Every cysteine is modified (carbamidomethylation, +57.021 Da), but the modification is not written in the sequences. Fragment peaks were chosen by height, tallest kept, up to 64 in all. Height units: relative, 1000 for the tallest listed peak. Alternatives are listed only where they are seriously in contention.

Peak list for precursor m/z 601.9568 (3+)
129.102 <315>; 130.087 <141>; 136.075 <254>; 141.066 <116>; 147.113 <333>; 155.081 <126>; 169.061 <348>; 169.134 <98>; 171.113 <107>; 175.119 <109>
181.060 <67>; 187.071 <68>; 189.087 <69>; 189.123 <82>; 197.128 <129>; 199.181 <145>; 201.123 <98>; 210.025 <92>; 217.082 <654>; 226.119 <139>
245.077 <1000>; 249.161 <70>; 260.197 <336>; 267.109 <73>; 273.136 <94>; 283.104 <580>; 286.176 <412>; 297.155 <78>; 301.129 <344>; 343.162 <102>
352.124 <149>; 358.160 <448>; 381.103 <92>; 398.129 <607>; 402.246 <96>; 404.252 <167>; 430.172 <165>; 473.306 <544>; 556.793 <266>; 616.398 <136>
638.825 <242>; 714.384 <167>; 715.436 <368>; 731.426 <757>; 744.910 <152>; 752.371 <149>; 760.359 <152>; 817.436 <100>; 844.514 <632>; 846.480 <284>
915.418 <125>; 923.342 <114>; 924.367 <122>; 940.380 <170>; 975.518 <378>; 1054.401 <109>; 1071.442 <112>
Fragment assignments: 147.113 (y1), 260.197 (y2), 473.306 (y5), 715.436 (y7), 846.480 (y8), 975.518 (y9), 556.793 (y10²⁺), 187.071 (b2), 129.102 (y1-H2O), 130.087 (y1-NH3), 169.061 (b2-H2O), 283.104 (b3-H2O), 398.129 (b4-H2O), 940.380 (b8-H2O), 343.162 (int. NDL), 430.172 (int. YHE), 136.075 (immonium Y)
Interpretation: EGNDLYHEMIEGGVIK (99%)
Mods: none
Chemical formula: C78H122N20O27S
Monoisotopic mass: 1802.8509 Da
Precursor mass error: -1.3 ppm
Explained intensity: 39%
Observed mass: 1802.849 Da
Order not shown by the fragments: E1-G2, N3-Y6, I10-E11, G12-V14

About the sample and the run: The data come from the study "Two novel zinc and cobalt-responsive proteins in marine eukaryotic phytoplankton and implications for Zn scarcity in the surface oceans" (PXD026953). Sample details: organism: Thalassiosira pseudonana; strain: CCMP1335; material: whole cells; treatment: zinc added (no cobalt); time: log phase; medium: EDTA-buffered trace metal seawater medium. Proteins were cut into peptides with trypsin. Measurements were performed with Q Exactive as the instrument.